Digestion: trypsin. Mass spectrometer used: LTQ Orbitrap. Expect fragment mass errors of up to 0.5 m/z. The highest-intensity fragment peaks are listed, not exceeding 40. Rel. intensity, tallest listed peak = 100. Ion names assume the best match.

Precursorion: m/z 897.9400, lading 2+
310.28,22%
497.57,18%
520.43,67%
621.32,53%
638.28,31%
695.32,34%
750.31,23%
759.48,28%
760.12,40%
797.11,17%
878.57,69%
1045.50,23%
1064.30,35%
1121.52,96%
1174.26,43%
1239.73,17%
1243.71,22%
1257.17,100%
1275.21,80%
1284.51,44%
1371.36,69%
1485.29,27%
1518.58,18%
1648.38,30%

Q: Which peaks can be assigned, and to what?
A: y2 310.28; y4 520.43; y5 621.32; y6 750.31; y12++ 760.12; y7 878.57; b8 1045.50; y8 1064.30; y9 1121.52; b9 1174.26; b10 1275.21; y10 1284.51; y11 1371.36; y12 1518.58; b13 1648.38

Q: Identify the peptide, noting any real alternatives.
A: IYFSYGWQETPLYK
Assignment confidence: 0.99